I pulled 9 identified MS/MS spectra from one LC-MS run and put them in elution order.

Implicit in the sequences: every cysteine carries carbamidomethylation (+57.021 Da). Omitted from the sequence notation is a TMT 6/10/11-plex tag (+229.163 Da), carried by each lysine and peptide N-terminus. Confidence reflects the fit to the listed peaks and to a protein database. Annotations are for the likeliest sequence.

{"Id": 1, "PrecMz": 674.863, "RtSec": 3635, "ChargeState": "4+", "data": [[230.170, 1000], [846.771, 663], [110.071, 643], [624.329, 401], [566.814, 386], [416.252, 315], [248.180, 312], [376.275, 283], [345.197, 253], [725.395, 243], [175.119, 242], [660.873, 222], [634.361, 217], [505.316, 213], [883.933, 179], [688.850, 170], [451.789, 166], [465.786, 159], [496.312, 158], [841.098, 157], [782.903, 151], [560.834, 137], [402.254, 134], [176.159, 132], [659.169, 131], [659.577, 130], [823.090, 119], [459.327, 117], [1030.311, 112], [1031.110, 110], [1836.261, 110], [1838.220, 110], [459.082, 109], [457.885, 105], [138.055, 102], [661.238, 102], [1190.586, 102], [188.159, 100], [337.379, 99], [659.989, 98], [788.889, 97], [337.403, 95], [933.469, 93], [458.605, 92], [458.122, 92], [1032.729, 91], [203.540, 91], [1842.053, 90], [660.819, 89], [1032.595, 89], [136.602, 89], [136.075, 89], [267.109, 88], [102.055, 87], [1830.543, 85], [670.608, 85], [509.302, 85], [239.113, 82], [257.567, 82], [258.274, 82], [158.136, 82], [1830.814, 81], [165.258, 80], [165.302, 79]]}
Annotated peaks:
  102.055 E immonium
  230.170 intact tag
  345.197 b1
  376.275 y1
  416.252 b3(2+)
  465.786 b4(2+)
  496.312 y4(2+)
  505.316 y2
  509.302 b5(2+)
  560.834 y5(2+)
  566.814 b6(2+)
  624.329 b7(2+)
  634.361 y3
  660.873 y7(2+)
  670.608 p-NH3(4+)
  688.850 b8(2+)
  725.395 y8(2+)
  782.903 y9(2+)
  788.889 b10(2+)
  883.933 y11(2+)
  933.469 y12(2+)
Proposed sequence: DKEVSDDEAEEKEEK, 99%

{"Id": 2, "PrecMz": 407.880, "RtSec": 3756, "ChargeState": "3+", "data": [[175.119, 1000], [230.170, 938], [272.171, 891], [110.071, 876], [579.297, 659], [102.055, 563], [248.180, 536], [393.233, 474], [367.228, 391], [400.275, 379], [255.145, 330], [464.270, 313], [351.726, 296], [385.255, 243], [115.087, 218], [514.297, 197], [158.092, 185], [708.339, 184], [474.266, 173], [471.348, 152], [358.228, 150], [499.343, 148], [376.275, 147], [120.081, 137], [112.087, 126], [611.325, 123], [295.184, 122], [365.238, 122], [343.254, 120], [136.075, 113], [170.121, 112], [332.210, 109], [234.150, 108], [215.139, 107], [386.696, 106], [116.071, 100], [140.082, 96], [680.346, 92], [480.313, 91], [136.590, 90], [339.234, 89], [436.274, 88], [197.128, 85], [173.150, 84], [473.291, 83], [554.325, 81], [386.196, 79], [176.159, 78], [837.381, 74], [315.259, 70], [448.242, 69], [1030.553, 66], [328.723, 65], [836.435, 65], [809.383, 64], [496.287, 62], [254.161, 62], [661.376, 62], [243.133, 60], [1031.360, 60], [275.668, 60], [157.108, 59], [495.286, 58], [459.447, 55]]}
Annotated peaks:
  102.055 E immonium
  112.087 R-NH3 immonium
  136.075 Y immonium
  136.590 y2(2+)
  157.108 y1-H2O
  158.092 y1-NH3
  175.119 y1
  230.170 intact tag
  254.161 y2-H2O
  255.145 y2-NH3
  272.171 y2
  365.238 a1
  385.255 y3
  393.233 b1
  436.274 a2
  464.270 b2
  496.287 y4-H2O
  514.297 y4
  579.297 b3
  680.346 a4
  708.339 b4
  809.383 a5
  837.381 b5
Proposed sequence: YADEEIPR, 99%

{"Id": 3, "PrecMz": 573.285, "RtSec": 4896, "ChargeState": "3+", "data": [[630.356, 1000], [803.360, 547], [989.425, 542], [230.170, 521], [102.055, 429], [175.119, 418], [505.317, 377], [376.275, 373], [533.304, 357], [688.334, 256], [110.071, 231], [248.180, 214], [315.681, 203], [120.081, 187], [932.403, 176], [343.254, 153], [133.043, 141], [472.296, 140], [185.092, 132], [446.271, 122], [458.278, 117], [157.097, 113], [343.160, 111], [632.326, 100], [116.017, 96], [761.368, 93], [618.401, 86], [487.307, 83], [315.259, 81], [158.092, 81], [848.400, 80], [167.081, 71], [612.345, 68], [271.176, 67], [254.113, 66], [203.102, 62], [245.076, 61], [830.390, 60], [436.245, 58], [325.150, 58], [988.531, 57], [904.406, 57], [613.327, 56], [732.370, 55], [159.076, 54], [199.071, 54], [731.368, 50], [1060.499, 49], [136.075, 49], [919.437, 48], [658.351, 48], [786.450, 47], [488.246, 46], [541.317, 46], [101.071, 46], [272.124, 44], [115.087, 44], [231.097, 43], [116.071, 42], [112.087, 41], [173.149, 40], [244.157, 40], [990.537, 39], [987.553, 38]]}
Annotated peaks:
  102.055 E immonium
  112.087 R-NH3 immonium
  157.097 int. GV
  158.092 y1-NH3
  159.076 int. SA
  167.081 int. PS-H2O
  175.119 y1
  185.092 int. PS
  230.170 intact tag
  245.076 int. DE
  254.113 int. PSS-H2O
  271.176 y2-NH3
  272.124 int. PSS
  315.259 a1
  315.681 y6(2+)
  343.160 int. PSSA
  343.254 b1
  446.271 y4
  458.278 b2
  533.304 y5
  612.345 y6-H2O
  613.327 y6-NH3
  630.356 y6
  688.334 b4
  786.450 y8
  803.360 b5
  904.406 a6
  932.403 b6
  989.425 b7
Proposed sequence: LDDDDEGVPSSALR, 99%

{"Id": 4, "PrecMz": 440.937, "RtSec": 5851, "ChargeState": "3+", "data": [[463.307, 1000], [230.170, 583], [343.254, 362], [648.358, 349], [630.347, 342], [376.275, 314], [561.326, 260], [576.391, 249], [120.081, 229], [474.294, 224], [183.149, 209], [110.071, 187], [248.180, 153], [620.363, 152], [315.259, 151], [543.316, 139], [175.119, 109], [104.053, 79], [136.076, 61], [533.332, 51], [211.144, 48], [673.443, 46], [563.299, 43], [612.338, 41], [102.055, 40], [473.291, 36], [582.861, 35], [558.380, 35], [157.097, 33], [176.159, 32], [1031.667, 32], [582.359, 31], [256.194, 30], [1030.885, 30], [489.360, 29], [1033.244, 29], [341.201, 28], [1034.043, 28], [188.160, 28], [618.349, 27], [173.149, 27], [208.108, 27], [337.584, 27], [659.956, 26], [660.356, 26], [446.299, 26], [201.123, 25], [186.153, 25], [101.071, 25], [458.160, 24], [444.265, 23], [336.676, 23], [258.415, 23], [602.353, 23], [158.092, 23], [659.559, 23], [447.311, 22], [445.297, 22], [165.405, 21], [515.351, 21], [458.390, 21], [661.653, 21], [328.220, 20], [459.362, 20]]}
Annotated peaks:
  104.053 M immonium
  183.149 int. PL-CO
  201.123 int. LS
  211.144 int. PL
  230.170 intact tag
  315.259 a1
  328.220 y4-H2O(2+)
  343.254 b1
  376.275 y1
  445.297 y2-H2O
  446.299 a2
  463.307 y2
  474.294 b2
  533.332 a3
  543.316 b3-H2O
  558.380 y3-H2O
  561.326 b3
  576.391 y3
  620.363 a4
  630.347 b4-H2O
  648.358 b4
  673.443 y4
Proposed sequence: IMSSPLSK, 99%

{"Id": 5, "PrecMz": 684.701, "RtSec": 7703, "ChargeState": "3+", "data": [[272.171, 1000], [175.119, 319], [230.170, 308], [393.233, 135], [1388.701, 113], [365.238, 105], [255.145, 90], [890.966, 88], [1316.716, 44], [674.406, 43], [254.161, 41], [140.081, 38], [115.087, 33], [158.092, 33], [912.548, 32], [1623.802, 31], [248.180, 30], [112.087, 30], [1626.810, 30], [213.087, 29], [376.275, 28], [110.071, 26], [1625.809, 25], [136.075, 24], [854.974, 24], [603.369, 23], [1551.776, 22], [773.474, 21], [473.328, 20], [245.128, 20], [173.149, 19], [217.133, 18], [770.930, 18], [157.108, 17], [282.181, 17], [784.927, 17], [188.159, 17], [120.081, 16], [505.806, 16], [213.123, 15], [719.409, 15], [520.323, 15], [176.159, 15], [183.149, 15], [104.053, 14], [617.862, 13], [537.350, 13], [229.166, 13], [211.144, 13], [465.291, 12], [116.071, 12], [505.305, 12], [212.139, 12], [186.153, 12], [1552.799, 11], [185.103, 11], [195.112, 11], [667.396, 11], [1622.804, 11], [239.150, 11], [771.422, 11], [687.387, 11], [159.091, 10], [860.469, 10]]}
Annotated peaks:
  104.053 M immonium
  112.087 R-NH3 immonium
  120.081 F immonium
  136.075 Y immonium
  157.108 y1-H2O
  158.092 y1-NH3
  175.119 y1
  183.149 int. PL-CO
  211.144 int. PL
  213.087 int. PD
  217.133 int. PF-CO
  230.170 intact tag
  245.128 int. PF
  254.161 y2-H2O
  255.145 y2-NH3
  272.171 y2
  282.181 int. PLA
  365.238 a1
  393.233 b1
  465.291 b6(2+)
  505.305 b7-NH3(2+)
  537.350 int. PLAVR
  603.369 b3
  674.406 b4
  719.409 b10(2+)
  773.474 b5
  784.927 b11(2+)
  890.966 b13(2+)
  912.548 b6-NH3
Proposed sequence: YPLAVRPFYTMPDPR, 99%

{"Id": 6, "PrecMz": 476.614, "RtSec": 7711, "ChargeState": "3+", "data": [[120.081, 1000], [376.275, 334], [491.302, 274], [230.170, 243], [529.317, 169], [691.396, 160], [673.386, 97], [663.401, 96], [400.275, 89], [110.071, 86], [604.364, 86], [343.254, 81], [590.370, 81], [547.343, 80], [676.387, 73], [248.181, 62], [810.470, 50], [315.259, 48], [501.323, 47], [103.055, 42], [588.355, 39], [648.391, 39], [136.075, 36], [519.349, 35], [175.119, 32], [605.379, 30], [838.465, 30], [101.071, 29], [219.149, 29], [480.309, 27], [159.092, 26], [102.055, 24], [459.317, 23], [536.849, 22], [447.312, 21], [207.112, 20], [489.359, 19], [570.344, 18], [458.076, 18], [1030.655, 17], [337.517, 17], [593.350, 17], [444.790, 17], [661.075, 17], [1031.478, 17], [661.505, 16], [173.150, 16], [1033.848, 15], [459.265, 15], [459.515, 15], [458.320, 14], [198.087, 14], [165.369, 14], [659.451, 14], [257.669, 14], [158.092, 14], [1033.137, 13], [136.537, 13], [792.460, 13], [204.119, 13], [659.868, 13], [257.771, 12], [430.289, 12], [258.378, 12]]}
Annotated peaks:
  120.081 F immonium
  230.170 intact tag
  315.259 a1
  343.254 b1
  376.275 y1
  400.275 b2
  491.302 y2
  519.349 a3
  547.343 b3
  590.370 y3
  604.364 b4
  663.401 a5
  673.386 b5-H2O
  691.396 b5
  810.470 a6
  838.465 b6
Proposed sequence: LGFGSFVDK, 85% or IGFGSFVDK, 10%
Leucine and isoleucine cannot be told apart here.

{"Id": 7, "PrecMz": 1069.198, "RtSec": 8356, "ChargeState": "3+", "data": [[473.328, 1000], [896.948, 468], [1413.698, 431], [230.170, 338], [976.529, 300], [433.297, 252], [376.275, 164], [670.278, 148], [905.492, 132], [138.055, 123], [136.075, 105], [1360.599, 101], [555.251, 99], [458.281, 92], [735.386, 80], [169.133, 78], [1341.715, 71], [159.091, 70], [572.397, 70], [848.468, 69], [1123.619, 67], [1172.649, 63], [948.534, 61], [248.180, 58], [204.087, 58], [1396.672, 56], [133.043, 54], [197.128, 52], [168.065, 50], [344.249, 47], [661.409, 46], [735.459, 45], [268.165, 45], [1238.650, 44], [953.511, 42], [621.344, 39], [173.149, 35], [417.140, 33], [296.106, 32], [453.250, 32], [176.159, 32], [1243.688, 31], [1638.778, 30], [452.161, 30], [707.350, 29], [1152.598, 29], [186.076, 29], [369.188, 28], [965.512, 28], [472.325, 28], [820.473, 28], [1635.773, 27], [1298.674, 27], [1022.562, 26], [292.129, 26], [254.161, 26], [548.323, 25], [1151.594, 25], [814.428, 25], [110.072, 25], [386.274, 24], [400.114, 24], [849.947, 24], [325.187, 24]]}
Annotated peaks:
  136.075 Y immonium
  230.170 intact tag
  369.188 int. DPR
  376.275 y1
  386.274 b1
  433.297 y2
  548.323 y3
  555.251 int. PRDAD
  661.409 y4
  670.278 int. PRDADD
  707.350 b10(2+)
  896.948 y14(2+)
  953.511 y6
  1022.562 b7
  1123.619 y8
  1152.598 b8-NH3
  1238.650 y9
  1298.674 b9
  1396.672 b10-NH3
  1413.698 b10
Proposed sequence: RGFGFVEFEDPRDADDAVYELDGK, 90%

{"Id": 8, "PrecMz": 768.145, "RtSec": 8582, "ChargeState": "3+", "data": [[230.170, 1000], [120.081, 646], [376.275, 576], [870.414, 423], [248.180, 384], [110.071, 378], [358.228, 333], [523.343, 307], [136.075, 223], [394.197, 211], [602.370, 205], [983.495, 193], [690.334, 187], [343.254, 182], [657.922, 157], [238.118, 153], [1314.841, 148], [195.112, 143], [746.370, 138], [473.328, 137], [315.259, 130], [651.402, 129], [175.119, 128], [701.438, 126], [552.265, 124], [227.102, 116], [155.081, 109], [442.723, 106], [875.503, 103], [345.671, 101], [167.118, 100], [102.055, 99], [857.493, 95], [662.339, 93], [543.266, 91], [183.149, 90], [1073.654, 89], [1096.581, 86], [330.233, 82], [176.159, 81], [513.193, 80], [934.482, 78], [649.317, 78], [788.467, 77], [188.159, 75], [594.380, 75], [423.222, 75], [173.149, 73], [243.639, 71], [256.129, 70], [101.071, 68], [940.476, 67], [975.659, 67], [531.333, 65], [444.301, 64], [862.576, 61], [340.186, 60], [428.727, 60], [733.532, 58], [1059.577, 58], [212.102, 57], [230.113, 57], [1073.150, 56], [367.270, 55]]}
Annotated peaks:
  102.055 E immonium
  230.170 intact tag
  315.259 a1
  340.186 int. LPE
  343.254 b1
  367.270 y2(2+)
  376.275 y1
  444.301 b2
  531.333 b3
  602.370 b4
  657.922 y7(2+)
  701.438 b5
  733.532 y2
  788.467 b6
  857.493 b7-H2O
  862.576 y3
  875.503 b7
  975.659 y4
  1314.841 y7
Proposed sequence: LTSAVSSLPELLEKK, 99%

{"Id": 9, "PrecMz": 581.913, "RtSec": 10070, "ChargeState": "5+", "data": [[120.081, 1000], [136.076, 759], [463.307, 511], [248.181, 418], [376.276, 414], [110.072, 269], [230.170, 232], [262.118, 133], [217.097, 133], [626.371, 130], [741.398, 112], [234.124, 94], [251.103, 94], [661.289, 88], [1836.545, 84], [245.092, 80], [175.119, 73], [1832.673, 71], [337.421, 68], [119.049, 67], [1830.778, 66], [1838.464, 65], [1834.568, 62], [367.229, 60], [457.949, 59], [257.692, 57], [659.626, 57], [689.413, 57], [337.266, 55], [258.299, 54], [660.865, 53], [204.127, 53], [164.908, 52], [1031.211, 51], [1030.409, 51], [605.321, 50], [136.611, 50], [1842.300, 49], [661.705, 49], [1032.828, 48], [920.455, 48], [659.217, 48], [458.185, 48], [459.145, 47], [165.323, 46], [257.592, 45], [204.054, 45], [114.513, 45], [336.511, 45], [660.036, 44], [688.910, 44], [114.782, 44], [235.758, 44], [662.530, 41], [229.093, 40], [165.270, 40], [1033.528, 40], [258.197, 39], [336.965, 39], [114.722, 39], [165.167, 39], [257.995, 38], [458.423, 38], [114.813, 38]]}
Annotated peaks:
  110.072 H immonium
  120.081 F immonium
  136.076 Y immonium
  229.093 int. NN
  230.170 intact tag
  234.124 int. NF-CO
  251.103 int. YS
  262.118 int. NF
  376.276 y1
  463.307 y2
  605.321 b3
  626.371 y3
  741.398 y4
  920.455 b14(2+)
Proposed sequence: FNNFSLNLNTNHGHILVDYSK, 90%

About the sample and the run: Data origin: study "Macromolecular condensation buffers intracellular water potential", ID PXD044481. The biological material was derived from Mus musculus. Lysis in urea, Lys-C/trypsin digestion, TMT10plex labelling, pooled, basic pH reverse-phase fractionation into 18 fractions, nanoLC-MS/MS on Q Exactive Plus, data-dependent acquisition. Recorded for this sample: material: primary lung fibroblasts; tmt channels: control, hypoosmotic, hyperosmotic, low temperature, high temperature (duplicates) mixed in one run. Digest: trypsin. The data were collected using HCD fragmentation.